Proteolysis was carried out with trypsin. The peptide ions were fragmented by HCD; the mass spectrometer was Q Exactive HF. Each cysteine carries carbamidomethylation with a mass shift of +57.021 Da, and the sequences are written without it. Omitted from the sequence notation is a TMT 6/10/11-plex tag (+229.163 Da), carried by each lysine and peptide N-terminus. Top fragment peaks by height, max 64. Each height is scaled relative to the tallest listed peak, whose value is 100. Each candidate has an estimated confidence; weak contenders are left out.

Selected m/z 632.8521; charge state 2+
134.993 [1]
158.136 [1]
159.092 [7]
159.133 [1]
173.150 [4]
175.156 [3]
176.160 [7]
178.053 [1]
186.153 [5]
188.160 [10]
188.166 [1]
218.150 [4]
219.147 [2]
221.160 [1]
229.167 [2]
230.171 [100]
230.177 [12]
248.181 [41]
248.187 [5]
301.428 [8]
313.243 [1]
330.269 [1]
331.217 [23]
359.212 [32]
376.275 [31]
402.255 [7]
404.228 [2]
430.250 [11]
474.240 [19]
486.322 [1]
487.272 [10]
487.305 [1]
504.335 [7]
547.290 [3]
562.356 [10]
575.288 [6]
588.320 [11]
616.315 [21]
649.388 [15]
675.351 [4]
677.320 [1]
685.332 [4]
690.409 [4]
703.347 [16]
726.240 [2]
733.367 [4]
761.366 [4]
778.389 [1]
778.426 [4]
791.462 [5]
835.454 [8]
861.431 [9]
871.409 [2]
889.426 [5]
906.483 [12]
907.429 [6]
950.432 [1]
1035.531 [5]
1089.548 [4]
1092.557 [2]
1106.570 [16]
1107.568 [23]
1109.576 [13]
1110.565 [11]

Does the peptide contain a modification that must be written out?
None to report.

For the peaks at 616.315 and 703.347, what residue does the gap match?
The interval measures 87.032 and matches serine (S), residue mass 87.032.

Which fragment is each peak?
imm. W 159.092
tag ion 230.171
a1 331.217
b1 359.212
y1 376.275
a2 402.255
b2 430.250
b3 487.272
y2 562.356
a4 588.320
b4 616.315
y3 649.388
a5 675.351
b5-H2O 685.332
b5 703.347
y4 778.426
y5 835.454
a6 861.431
b6-H2O 871.409
b6 889.426
y6 906.483

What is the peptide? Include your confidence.
EAGESWK 0.99

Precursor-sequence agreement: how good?
The m/z should be 632.8505 in theory, so the error is +2.5 ppm.

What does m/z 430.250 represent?
Identity of m/z 430.250: b2 - the first 2 residues (EA), charge 1+.

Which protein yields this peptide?
Ryanodine receptor 2 (Ryr2, E9Q401), residues 521 to 527.

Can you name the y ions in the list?
y1, y2, y3, y4, y5 and y6.